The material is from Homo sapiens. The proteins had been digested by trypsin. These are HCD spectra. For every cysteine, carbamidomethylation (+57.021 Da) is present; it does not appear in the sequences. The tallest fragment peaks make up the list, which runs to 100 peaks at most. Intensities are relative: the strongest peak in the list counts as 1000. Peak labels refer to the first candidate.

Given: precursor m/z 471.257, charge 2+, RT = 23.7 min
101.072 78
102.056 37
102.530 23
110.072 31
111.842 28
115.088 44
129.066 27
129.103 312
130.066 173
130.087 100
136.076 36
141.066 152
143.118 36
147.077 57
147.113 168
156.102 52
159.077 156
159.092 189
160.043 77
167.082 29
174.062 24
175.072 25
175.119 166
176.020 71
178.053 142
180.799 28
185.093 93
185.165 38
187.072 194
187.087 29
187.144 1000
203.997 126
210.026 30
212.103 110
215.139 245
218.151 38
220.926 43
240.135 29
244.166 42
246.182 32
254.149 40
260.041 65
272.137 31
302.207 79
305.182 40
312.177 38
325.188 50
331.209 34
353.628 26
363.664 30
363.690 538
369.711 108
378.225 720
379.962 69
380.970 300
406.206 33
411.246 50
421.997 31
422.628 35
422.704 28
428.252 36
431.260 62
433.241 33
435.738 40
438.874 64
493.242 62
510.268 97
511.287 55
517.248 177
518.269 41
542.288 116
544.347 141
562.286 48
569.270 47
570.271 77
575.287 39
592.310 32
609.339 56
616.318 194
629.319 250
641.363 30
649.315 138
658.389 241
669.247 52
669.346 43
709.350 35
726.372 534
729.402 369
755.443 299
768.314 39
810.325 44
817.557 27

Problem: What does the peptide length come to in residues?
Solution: Length: 9 residues.

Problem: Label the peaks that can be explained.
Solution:
y1-18: 129.103
y1-17: 130.087
y1: 147.113
a2: 159.077
b2: 187.072
y2: 246.182
int(PNL): 325.188
y7-17^2: 369.711
y7^2: 378.225
y4: 431.260
y8^2: 435.738
b5-18: 493.242
int(PNLNA): 510.268
y5: 544.347
int(PNLNAV): 609.339
y6-17: 641.363
y6: 658.389
y7: 755.443

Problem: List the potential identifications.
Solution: ADPNLNAVK, almost certain

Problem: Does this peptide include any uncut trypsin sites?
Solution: None.

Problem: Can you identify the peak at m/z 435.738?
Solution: Identity of m/z 435.738: y8^2 - the last 8 residues (DPNLNAVK), charge 2+.

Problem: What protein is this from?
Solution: Deubiquitinase MYSM1 (MYSM1, Q5VVJ2), residues 205 to 213.